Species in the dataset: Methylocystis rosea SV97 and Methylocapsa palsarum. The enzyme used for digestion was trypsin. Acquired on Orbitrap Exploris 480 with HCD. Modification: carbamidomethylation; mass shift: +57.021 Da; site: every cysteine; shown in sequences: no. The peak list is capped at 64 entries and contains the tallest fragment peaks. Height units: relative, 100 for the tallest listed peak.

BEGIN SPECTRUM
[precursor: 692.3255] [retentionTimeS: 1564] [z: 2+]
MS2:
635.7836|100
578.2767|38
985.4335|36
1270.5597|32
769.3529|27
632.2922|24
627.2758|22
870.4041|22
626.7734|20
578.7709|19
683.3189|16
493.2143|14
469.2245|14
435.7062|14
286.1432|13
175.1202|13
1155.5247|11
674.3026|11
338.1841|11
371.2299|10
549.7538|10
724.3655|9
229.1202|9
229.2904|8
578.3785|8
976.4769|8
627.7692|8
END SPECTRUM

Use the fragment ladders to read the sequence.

The neutral mass is 1382.636 Da for the 2+ precursor at m/z 692.3255.

y ladder from the C-terminus, baseline water + proton = 19.018:
y1 175.1202: +156.1024 = R
y2 338.1841: +163.0639 = Y
y4 632.2922: +294.1081 = a mass that would fit F + M(+15.99), or M + Y
y5 769.3529: +137.0607 = H
y6 870.4041: +101.0512 = T
y7 985.4335: +115.0294 = D
y9 1155.5247: +170.0912 = a mass that would fit A + V, or G + L/I
y10 1270.5597: +115.0350 = perhaps D
Interval from the last y ion to the full peptide (MH+): 113.08 = L/I

We read the b series from the N-terminus, starting from a proton (1.007):
b2 229.1202: +228.1129 = a mass that would fit D + L/I, or E + V, or M + P
b3 286.1432: +57.0230 = G

Joining the ladders at b 286.1432 and y 985.4335: 113.07 = L/I

Putting the steps together: L[115.0350]GLDTH[294.1081]YR. This is not a full sequence. Leu and Ile weigh the same, so both are written L.

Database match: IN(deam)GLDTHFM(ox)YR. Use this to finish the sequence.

115.0350 Da is N(deam), whose residues add up to 115.027.
294.1081 Da is FM(ox), whose residues add up to 294.104.
The whole peptide comes to 1382.629 Da, against 1382.636 measured.

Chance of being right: 95%
Peak labels:
ion	m/z
y10++	635.78
y9++	578.28
y7	985.43
y10	1270.56
y5	769.35
y4	632.29
y10-NH3++	627.28
y6	870.40
y10-H2O++	626.77
parent-H2O++	683.32
y7++	493.21
y6++	435.71
b3	286.14
y1	175.12
y9	1155.52
y2	338.18
y8++	549.75
b2	229.12